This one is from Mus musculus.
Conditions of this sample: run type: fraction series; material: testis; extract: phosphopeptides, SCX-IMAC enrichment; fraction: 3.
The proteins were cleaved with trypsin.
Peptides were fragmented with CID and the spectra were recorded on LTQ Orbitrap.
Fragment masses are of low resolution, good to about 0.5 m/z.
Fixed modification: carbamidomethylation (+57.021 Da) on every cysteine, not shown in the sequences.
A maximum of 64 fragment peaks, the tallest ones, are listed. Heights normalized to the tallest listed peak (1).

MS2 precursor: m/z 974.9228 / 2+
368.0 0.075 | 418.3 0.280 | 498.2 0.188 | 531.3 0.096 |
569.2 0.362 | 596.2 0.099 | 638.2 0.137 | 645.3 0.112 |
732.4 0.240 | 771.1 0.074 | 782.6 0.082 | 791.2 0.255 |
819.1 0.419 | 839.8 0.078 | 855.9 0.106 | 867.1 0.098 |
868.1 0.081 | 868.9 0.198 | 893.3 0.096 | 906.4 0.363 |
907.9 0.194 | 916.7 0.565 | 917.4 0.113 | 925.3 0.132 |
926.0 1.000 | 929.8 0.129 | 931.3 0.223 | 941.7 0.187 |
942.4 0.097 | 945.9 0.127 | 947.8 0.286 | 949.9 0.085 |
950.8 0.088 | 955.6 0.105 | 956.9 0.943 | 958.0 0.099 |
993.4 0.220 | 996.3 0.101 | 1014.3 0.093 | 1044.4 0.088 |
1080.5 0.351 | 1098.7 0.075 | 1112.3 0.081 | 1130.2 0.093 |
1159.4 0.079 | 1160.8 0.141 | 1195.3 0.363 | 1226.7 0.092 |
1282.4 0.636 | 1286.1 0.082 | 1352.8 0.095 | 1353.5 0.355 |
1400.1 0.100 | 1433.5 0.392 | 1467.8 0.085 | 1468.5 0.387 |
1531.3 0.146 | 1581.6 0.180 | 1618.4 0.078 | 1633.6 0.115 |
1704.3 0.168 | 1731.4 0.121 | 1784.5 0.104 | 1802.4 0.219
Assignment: S(+79.97)AELDASDSSSSSNLSLAK (99%)
Modified residues: phosphorylation on S1 | Molecular formula: C74H126N21O38P | Theoretical neutral mass: 1947.8310 Da | Protein match: MAP/microtubule affinity-regulating kinase 3 (Mark3, Q03141) | Protein's organism: Mus musculus | Residues the ladder does not order: S1-A2
Peak annotations: b3 = 368.0, y4 = 418.3, b5-H3PO4 = 498.2, y5 = 531.3, b6-H3PO4 = 569.2, b5 = 596.2, y6 = 645.3, y7 = 732.4, b8-H3PO4 = 771.1, y16^2+ = 791.2, y8 = 819.1, y17^2+ = 855.9, b8 = 868.9, y9 = 906.4, p-H3PO4^2+ = 926.0, y10 = 993.4, y11 = 1080.5, b11-H2O = 1112.3, b11 = 1130.2, y12 = 1195.3, y13 = 1282.4, y14 = 1353.5, b15-H3PO4 = 1433.5, y15 = 1468.5, b15 = 1531.3, y16 = 1581.6, b16 = 1618.4, b17-H3PO4 = 1633.6, b17 = 1731.4, b18-H2O = 1784.5, b18 = 1802.4